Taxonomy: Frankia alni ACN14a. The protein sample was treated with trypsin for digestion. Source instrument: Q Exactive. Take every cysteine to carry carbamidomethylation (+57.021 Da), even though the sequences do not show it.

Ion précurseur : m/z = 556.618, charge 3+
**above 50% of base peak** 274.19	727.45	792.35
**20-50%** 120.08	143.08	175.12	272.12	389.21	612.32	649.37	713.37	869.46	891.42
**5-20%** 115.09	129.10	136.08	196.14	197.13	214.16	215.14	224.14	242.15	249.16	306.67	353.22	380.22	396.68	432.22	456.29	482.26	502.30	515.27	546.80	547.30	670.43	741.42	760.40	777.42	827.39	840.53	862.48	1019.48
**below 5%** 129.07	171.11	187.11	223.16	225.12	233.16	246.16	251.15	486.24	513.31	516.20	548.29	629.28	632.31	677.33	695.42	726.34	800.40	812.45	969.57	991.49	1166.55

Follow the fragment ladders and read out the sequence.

The precursor appears at m/z 556.618 with charge 3+; its neutral mass is 1666.832 Da.

Start at 19.018 (water plus a proton) and follow the y series from the C-terminus:
y1 175.12: +156.10 = R
y2 274.19: +99.07 = V
y3 389.21: +115.02 = D
y4 502.30: +113.09 = L/I
y5 649.37: +147.07 = F
y6 777.42: +128.05 = Q
How far from the last y ion to MH+? 890.42 = a gap (residues unknown)

We read the b series from the N-terminus, starting from a proton (1.007):
b 677.33: +676.32 = a gap (residues unknown)
b 792.35: +115.02 = D
b 891.42: +99.07 = V
b 1019.48: +128.06 = Q
b 1166.55: +147.07 = F

Result: <gap 676.32>DVQFLDVR, incomplete where a mass is shown. Leu and Ile weigh the same, so both are written L.

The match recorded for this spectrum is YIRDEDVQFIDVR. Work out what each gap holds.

676.32 Da is YIRDE, whose residues add up to 676.318.
The peptide's calculated mass is 1666.831 Da.

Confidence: 0.99
Peak labels: [(792.35, "b6"), (274.19, "y2"), (649.37, "y5"), (175.12, "y1"), (120.08, "immonium F"), (389.21, "y3"), (891.42, "b7"), (502.30, "y4"), (136.08, "immonium Y"), (777.42, "y6"), (1019.48, "b8"), (760.40, "y6-NH3"), (396.68, "b6^2"), (249.16, "a2"), (380.22, "y6-H2O^2"), (516.20, "internal RDED"), (677.33, "b5"), (991.49, "a8"), (1166.55, "b9")]
Likely interfering peptide: AAELGLTPIAR (2+, m/z 556.33): b2 143.08, y2 246.16, b3 272.12, y4 456.29, y7 727.45, y8 840.53, y9 969.57